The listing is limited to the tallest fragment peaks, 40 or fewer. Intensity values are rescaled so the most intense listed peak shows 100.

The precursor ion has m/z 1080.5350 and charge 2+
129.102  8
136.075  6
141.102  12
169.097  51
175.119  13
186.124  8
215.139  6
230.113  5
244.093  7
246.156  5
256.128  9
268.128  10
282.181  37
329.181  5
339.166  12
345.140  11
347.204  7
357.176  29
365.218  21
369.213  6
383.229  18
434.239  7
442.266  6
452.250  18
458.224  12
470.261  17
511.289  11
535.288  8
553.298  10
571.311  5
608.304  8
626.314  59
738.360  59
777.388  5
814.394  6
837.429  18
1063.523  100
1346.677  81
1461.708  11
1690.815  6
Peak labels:
m/z 175.12: y1
m/z 246.16: y2
m/z 347.20: y3
m/z 738.36: y6
m/z 837.43: y7
m/z 1063.52: y9
m/z 1346.68: y12
m/z 1461.71: y13
m/z 1690.82: y15
m/z 357.18: b4
m/z 470.26: b5
m/z 571.31: b6
m/z 814.39: b8
m/z 268.13: b3-H2O
m/z 339.17: b4-H2O
m/z 452.25: b5-H2O
m/z 553.30: b6-H2O
m/z 329.18: a4
m/z 442.27: a5
m/z 141.10: int PA-CO
m/z 169.10: int PA
m/z 215.14: int LT
m/z 230.11: int TQ
m/z 244.09: int QD
m/z 256.13: int SPA
m/z 282.18: int PAL
m/z 345.14: int TQD
m/z 369.21: int SPAL
m/z 383.23: int PALT
m/z 458.22: int LTQD
m/z 511.29: int PALTQ
m/z 626.31: int PALTQD
m/z 136.08: Y immonium
Candidates:
  TSPALTQDPSVPEVPYMTAR (confidence 0.99)
Modified residues: none; Elemental formula: C94H150N24O32S; Intensity explained: 91%; Bond coverage: 11 of 19; Order not shown by the fragments: T1-A4, P9-V11, P12-E13, P15-M17

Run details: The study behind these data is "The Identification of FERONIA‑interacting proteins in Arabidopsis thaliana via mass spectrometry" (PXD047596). The sample originates from Arabidopsis thaliana. Proteins were subjected to digestion with trypsin. Spectra from Q Exactive HF-X, fragmentation method HCD.